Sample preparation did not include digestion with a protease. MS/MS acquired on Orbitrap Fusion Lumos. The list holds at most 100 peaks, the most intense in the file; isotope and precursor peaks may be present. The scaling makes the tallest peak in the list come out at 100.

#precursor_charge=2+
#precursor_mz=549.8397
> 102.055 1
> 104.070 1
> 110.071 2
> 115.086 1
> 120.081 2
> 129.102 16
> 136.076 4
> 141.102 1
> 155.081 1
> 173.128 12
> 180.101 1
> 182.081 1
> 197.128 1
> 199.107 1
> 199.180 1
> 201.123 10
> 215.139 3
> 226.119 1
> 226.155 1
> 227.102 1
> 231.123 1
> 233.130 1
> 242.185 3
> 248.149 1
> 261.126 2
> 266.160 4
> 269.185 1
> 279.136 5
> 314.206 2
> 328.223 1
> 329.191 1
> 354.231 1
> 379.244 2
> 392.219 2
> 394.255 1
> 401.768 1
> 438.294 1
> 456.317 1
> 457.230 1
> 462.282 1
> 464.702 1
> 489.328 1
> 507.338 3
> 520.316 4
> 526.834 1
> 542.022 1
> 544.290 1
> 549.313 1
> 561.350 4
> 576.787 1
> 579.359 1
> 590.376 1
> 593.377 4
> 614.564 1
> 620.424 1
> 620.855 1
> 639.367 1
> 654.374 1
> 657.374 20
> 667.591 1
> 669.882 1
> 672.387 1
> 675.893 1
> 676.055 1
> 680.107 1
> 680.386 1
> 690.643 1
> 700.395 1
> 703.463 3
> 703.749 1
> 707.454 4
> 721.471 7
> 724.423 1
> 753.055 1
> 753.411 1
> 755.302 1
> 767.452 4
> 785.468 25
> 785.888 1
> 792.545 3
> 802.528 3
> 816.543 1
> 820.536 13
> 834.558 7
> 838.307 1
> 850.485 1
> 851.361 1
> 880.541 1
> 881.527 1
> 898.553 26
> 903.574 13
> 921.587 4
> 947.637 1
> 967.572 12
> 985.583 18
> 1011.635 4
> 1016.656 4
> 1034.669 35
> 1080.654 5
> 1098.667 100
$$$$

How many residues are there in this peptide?
Residue count: 9.

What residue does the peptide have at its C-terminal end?
That is leucine or isoleucine (L/I).

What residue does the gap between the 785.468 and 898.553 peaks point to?
A difference of 113.085 is observed; it matches leucine or isoleucine (L/I), residue mass 113.084.

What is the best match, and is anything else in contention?
SLIKHKIM[Oxidation]L
Confidence: 99%
Alternative assignments: none

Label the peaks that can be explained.
110.071 [imm. H] | 173.128 [a_2] | 201.123 [b_2] | 215.139 [y_2-CH4SO] | 261.126 [y_2-H2O] | 279.136 [y_2] | 314.206 [b_3] | 328.223 [y_3-CH4SO] | 329.191 [y_5++] | 354.231 [b_6++] | 379.244 [internal IKH] | 392.219 [y_3] | 394.255 [internal KHK] | 401.768 [b_7-H2O++] | 456.317 [y_4-CH4SO] | 507.338 [internal IKHK] | 520.316 [y_4] | 561.350 [b_5-H2O] | 579.359 [b_5] | 593.377 [y_5-CH4SO] | 657.374 [y_5] | 707.454 [b_6] | 721.471 [y_6-CH4SO] | 785.468 [y_6] | 792.545 [a_7] | 802.528 [b_7-H2O] | 820.536 [b_7] | 834.558 [y_7-CH4SO] | 881.527 [y_7-NH3] | 898.553 [y_7] | 903.574 [b_8-CH4SO] | 947.637 [y_8-CH4SO] | 967.572 [b_8] | 1011.635 [y_8] | 1098.667 [prec]

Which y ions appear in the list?
y2, y3, y4, y5, y6, y7 and y8.

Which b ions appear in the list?
b2, b3, b5, b6, b7 and b8.

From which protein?
V-type proton ATPase catalytic subunit A (ATP6V1A, P38606, Homo sapiens), residues 160 to 168.